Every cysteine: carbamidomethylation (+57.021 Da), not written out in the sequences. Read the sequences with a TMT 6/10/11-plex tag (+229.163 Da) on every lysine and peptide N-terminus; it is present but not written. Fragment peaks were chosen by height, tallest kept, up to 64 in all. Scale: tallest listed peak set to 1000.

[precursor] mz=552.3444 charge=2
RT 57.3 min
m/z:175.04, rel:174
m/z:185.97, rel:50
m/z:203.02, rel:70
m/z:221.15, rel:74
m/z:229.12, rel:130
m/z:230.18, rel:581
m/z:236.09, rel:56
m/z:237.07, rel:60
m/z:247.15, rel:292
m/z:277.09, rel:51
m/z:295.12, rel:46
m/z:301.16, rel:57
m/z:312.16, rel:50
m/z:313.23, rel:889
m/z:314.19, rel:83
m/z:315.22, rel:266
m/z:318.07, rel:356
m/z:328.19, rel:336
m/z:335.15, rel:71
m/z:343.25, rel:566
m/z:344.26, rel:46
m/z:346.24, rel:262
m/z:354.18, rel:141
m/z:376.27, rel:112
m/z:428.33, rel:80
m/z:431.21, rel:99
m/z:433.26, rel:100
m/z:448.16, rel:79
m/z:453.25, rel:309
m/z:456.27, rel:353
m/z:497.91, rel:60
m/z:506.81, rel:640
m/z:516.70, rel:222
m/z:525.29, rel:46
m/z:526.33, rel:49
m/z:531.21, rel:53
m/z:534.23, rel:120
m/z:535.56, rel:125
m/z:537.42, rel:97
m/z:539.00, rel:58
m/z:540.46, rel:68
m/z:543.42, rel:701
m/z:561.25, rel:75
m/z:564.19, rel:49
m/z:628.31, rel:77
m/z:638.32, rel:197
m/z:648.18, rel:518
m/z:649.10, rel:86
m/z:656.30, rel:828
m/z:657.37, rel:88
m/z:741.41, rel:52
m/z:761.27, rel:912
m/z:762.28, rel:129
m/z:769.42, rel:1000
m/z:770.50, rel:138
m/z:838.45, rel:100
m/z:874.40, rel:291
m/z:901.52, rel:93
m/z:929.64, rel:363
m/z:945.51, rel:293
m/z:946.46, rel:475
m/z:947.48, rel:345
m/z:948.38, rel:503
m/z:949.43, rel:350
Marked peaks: 175.04 [y1] | 335.15 [y2] | 448.16 [y3] | 561.25 [y4] | 648.18 [y5] | 761.27 [y6] | 343.25 [b1] | 456.27 [b2] | 656.30 [b4] | 769.42 [b5] | 929.64 [b6] | 431.21 [y3-NH3] | 525.29 [b3-H2O] | 638.32 [b4-H2O] | 315.22 [a1] | 428.33 [a2] | 628.31 [a4] | 741.41 [a5] | 901.52 [a6] | 649.10 [y5 M+1] | 657.37 [b4 M+1] | 762.28 [y6 M+1] | 770.50 [b5 M+1]
Possible identities:
  LISLICR [99%]
Modifications: only the fixed ones
Molecular formula: C46[13C]4H91N12[15N]O12S
Mass error: +0.6 ppm
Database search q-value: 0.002
Protein: Podocalyxin (PODXL, O00592)
Position in protein: 376-382

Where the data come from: The sample derives from Homo sapiens. Recorded for this sample: material: cells (streptavidin-enriched proximity-labeled proteins); genotype: doxycycline-inducible AT1R-APEX overexpression; extract: biotin-streptavidin enrichment; method: TMT multiplexed labeling, Orbitrap. For digestion, trypsin was used. Fragmentation was done with CID. Low-resolution MS/MS; allow 0.5 m/z on fragment masses.